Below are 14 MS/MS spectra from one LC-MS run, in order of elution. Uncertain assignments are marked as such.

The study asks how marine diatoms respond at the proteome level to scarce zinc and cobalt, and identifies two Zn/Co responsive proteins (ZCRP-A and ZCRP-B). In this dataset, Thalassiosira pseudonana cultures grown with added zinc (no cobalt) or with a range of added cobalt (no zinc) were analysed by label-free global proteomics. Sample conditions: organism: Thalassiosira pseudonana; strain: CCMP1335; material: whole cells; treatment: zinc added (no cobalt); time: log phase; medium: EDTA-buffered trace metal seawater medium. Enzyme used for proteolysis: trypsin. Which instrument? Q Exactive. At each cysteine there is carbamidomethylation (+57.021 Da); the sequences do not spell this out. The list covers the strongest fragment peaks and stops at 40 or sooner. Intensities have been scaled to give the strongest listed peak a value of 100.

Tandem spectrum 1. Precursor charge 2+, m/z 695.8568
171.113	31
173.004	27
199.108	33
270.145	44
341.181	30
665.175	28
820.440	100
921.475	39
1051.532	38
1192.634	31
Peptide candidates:
* TPAAETPITSSTSK (0.90)
Identified fragments: a2 = 171.113 | b2 = 199.108 | b3 = 270.145 | b4 = 341.181 | y8 = 820.440

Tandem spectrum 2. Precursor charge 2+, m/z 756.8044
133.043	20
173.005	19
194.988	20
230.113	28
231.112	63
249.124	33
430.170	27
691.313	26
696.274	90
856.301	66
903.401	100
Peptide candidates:
* TQCGPLCPPEGCH (0.90)
Identified fragments: immonium C(cam) = 133.043 | b2 = 230.113 | y6 = 696.274 | y7 = 856.301

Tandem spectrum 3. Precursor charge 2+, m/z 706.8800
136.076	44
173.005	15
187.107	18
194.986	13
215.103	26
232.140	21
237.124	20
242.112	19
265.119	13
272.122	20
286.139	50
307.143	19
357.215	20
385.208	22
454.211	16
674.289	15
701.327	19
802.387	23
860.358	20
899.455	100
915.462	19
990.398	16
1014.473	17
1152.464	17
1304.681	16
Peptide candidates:
* AAEILLTSPNGGNR (0.90)
Identified fragments: b3 = 272.122 | a4 = 357.215 | b4 = 385.208 | y7 = 701.327 | y8 = 802.387 | y9 = 915.462

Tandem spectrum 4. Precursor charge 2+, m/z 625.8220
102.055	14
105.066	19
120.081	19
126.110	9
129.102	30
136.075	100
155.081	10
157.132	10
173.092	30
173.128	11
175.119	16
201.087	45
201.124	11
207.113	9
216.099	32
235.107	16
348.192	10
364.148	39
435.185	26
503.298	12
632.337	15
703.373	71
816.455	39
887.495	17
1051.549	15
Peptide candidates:
* AEYALAESLQR (0.99)
Identified fragments: immonium E = 102.055 | immonium Y = 136.075 | a2 = 173.092 | internal-SL-CO = 173.128 | y1 = 175.119 | b2 = 201.087 | internal-SL = 201.124 | internal-YA-CO = 207.113 | internal-YA = 235.107 | internal-YAL = 348.192 | b3 = 364.148 | b4 = 435.185 | y4 = 503.298 | y5 = 632.337 | y6 = 703.373 | y7 = 816.455 | y8 = 887.495

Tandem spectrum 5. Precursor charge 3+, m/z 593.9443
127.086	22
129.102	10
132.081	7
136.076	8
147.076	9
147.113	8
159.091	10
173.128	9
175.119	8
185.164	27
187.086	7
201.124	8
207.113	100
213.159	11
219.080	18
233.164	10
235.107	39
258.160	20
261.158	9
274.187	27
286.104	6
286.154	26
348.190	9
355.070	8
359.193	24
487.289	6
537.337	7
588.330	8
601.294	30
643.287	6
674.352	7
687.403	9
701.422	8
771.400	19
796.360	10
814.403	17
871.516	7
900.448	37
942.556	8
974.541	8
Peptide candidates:
* SFLFSSESVNEGHPDK (0.90)
Identified fragments: y1-H2O = 129.102 | y1 = 147.113 | a2 = 207.113 | b2 = 235.107 | b3 = 348.190 | y3 = 359.193 | y12²⁺ = 643.287 | y7 = 796.360

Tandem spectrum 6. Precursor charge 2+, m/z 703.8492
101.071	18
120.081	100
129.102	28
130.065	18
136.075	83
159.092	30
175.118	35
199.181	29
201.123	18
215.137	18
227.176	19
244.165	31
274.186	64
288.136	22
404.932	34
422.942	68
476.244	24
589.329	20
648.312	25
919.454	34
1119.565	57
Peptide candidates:
* WTSLSDQISDVR (0.99)
Identified fragments: immonium Q = 101.071 | immonium W = 159.092 | y1 = 175.118 | y2 = 274.186 | b2 = 288.136 | y4 = 476.244 | y5 = 589.329 | y8 = 919.454 | y10 = 1119.565

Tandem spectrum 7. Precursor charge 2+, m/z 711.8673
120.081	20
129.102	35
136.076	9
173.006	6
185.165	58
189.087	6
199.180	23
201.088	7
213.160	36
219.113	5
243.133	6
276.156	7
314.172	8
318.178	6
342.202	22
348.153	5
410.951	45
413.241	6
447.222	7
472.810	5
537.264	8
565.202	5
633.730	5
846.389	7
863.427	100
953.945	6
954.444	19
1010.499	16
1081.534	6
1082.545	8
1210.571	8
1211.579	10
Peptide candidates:
* VLEAFPGTAENFK (0.90)
Identified fragments: immonium F = 120.081 | y1-H2O = 129.102 | a2 = 185.165 | internal-EA = 201.088 | b2 = 213.160 | internal-AF = 219.113 | internal-LE = 243.133 | internal-LEA = 314.172 | b3 = 342.202 | internal-EAF = 348.153 | b4 = 413.241 | y4 = 537.264 | y8-NH3 = 846.389 | y8 = 863.427 | y9 = 1010.499 | y10 = 1081.534 | y11 = 1210.571 | y11 iso1 = 1211.579

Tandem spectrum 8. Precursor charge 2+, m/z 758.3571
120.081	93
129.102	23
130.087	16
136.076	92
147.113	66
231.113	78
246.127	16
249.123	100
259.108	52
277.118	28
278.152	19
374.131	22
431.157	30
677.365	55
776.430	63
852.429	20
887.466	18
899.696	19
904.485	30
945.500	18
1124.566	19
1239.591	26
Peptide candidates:
* EFDGYQVNATLMK (0.99)
Identified fragments: immonium F = 120.081 | y1-H2O = 129.102 | y1-NH3 = 130.087 | immonium Y = 136.076 | y1 = 147.113 | a2 = 249.123 | b2-H2O = 259.108 | b2 = 277.118 | y2 = 278.152 | b3-H2O = 374.131 | b4-H2O = 431.157 | y6 = 677.365 | y7 = 776.430 | y8-NH3 = 887.466 | y8 = 904.485 | y10 = 1124.566 | y11 = 1239.591

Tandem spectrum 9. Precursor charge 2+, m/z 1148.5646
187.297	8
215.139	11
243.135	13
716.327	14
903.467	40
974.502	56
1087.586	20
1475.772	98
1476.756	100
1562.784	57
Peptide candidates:
* ELVDNYSPQYIAGGATQNSIR (0.90)
Identified fragments: a2 = 215.139 | b2 = 243.135 | b6-H2O = 716.327 | y9 = 903.467 | y10 = 974.502 | y11 = 1087.586 | y14 = 1475.772 | y15 = 1562.784

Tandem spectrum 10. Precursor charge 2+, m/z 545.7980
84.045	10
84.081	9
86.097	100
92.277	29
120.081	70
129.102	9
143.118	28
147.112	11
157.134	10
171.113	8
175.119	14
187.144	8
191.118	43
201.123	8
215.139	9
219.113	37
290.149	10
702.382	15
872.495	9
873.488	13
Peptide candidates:
* AFAVADDILR (0.90)
Identified fragments: immonium L/I = 86.097 | immonium F = 120.081 | internal-AV-CO = 143.118 | internal-AV = 171.113 | y1 = 175.119 | a2 = 191.118 | b2 = 219.113 | b3 = 290.149 | y6 = 702.382 | y8 = 872.495

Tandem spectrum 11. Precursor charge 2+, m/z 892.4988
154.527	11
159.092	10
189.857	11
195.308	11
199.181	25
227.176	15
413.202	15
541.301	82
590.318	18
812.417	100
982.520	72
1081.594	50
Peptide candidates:
* LIFTDIVGLPSSPPEAK (0.90)
Identified fragments: a2 = 199.181 | b2 = 227.176 | y5 = 541.301 | b5 = 590.318 | y8 = 812.417 | y10 = 982.520 | y11 = 1081.594

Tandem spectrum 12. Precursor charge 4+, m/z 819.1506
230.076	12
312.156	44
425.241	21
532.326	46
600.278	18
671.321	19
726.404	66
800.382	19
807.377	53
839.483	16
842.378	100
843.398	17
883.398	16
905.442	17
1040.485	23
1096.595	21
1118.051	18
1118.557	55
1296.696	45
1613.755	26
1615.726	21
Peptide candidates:
* HYADIAGNPTPDVLPVPCFNVINGGEHAGNK (0.60)
Identified fragments: internal-PDV = 312.156 | internal-PDVL = 425.241 | b5 = 600.278 | b6 = 671.321 | y15²⁺ = 807.377 | b8 = 842.378 | y9 = 883.398 | y17²⁺ = 905.442 | b10 = 1040.485 | y15 = 1613.755

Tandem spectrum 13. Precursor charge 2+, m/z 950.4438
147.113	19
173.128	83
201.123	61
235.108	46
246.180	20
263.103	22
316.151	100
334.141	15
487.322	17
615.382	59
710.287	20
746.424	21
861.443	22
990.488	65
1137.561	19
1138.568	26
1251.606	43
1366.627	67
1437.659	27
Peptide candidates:
* SIDFADNFEDMGAQLVK (0.99)
Identified fragments: y1 = 147.113 | a2 = 173.128 | b2 = 201.123 | internal-DF-CO = 235.108 | y2 = 246.180 | internal-DF = 263.103 | b3 = 316.151 | internal-DFA = 334.141 | y4 = 487.322 | y6 = 615.382 | y7 = 746.424 | y8 = 861.443 | y9 = 990.488 | y10 = 1137.561 | y10 iso1 = 1138.568 | y11 = 1251.606 | y12 = 1366.627 | y13 = 1437.659

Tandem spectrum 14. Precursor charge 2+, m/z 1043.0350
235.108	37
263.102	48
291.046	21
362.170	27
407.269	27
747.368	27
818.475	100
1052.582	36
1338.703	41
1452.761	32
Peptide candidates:
* DFVSANLNTASFPTVNFIK (0.90)
Identified fragments: a2 = 235.108 | b2 = 263.102 | b3 = 362.170 | y3 = 407.269 | b7 = 747.368 | y7 = 818.475 | y9 = 1052.582 | y12 = 1338.703